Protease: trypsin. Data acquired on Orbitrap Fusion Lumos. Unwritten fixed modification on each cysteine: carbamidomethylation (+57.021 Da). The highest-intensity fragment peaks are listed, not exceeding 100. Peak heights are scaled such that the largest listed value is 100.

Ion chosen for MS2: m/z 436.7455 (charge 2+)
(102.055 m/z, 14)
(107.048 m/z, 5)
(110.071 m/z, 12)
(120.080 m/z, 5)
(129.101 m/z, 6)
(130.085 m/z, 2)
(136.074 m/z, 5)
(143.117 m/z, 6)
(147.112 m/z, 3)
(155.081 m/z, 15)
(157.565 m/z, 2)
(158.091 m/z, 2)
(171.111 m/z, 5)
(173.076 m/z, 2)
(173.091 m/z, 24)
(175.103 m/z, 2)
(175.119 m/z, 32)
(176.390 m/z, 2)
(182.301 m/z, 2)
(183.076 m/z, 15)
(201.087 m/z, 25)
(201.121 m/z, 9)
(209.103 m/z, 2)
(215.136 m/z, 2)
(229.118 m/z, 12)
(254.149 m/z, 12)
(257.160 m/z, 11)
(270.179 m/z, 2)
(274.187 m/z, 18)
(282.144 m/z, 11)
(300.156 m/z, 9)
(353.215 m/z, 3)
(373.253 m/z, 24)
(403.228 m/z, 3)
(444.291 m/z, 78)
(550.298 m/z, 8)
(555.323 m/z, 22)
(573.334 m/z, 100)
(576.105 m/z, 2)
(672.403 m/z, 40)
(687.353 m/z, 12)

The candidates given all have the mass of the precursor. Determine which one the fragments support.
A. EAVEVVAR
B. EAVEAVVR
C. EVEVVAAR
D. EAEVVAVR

B, which is EAVEAVVR. Per candidate, the matched b and y ions number 6 for A, 8 for B, 2 for C and 5 for D.

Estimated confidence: almost certain, 99%
Labelled peaks: 102.06 = a1; 143.12 = internal AV-CO; 158.09 = y1-NH3; 171.11 = internal AV; 173.09 = a2; 175.12 = y1; 183.08 = b2-H2O; 201.09 = b2; 201.12 = internal VE-CO; 229.12 = internal VE; 257.16 = y2-NH3; 270.18 = internal AVV; 274.19 = y2; 282.14 = b3-H2O; 300.16 = b3; 373.25 = y3; 444.29 = y4; 555.32 = y5-H2O; 573.33 = y5; 672.40 = y6